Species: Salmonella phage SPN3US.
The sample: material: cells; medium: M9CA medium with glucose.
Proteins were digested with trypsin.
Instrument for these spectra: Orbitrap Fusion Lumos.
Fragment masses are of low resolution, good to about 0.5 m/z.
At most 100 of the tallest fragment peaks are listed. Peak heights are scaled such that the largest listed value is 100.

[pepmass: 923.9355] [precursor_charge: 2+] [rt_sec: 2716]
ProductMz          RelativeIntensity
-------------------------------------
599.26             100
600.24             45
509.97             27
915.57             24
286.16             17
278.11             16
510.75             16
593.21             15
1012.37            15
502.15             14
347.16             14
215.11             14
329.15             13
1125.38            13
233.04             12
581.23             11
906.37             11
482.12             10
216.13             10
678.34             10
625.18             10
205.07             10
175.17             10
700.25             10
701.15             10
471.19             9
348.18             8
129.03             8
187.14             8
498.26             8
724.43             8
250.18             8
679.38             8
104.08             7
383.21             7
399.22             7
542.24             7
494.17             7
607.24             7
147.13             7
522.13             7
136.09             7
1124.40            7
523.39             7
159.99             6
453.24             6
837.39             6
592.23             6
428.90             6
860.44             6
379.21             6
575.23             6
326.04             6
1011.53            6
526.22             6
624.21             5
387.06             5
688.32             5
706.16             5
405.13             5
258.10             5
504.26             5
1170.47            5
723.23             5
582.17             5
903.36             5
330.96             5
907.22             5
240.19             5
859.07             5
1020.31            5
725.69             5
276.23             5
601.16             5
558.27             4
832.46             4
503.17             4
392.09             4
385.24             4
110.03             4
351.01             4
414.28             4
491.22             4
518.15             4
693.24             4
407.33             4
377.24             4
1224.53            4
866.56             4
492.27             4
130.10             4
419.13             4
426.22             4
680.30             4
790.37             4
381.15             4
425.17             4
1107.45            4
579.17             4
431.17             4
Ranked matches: {"MTNYNVISSHTPPEEK": "99%"}
Modifications: none
Theoretical neutral mass: 1845.8567 Da
Precursor mass error: -0.1 ppm
Explained intensity: 40%
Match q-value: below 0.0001
Source protein: Putative acetyltransferase (SPN3US_0088, G5DEI1)
Location: 124-139
Species: Salmonella phage
Observed mass: 1845.856 Da
Stretches of unproven order: M1-T2, Y4-N5, I7-S9
Marked peaks: 110.03 H immonium; 129.03 y1-H2O; 136.09 Y immonium; 147.13 y1; 205.07 a2; 215.11 b2-H2O; 233.04 b2; 258.10 y2-H2O; 276.23 y2; 329.15 b3-H2O; 347.16 b3; 405.13 y3; 482.12 a4; 502.15 y4; 503.17 y4 M+1; 581.23 y5-H2O; 599.26 y5; 600.24 y5 M+1; 607.24 b5-NH3; 624.21 b5; 700.25 y6; 706.16 b6-NH3; 723.23 b6; 837.39 y7; 906.37 b8-NH3 or y8-H2O; 1107.45 y10-NH3; 1124.40 y10